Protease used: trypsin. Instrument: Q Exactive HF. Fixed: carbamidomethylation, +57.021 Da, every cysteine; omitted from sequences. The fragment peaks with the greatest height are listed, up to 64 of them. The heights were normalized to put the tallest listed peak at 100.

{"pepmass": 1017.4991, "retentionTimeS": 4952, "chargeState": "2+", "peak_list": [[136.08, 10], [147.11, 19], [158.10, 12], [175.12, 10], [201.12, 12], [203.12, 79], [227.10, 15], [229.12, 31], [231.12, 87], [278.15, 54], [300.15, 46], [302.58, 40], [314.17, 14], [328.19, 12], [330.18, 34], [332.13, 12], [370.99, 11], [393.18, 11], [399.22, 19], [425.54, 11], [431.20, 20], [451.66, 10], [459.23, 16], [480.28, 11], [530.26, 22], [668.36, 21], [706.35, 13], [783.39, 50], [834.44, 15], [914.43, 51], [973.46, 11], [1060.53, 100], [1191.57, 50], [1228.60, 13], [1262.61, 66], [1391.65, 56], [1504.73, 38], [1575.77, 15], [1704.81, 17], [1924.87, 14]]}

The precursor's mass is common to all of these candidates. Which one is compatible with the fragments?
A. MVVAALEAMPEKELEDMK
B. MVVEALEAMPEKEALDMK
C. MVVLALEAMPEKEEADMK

B, peptide MVVEALEAMPEKEALDMK. b and y ion matches: 6 for A, 16 for B and 6 for C.

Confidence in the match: firm
Marked peaks:
1060.53  y9
231.12  b2
203.12  a2
1262.61  y11
1391.65  y12
278.15  y2
1191.57  y10
300.15  internal VEA
1504.73  y13
330.18  b3
229.12  internal VE
530.26  b5
668.36  internal PEKEAL
431.20  internal ALDM
399.22  internal VVEA
147.11  y1
1704.81  y15
459.23  b4
834.44  y7
1575.77  y14
227.10  internal PE
314.17  internal EAL
706.35  y6
332.13  internal EAM
201.12  internal VE-28
328.19  internal VVE
393.18  y3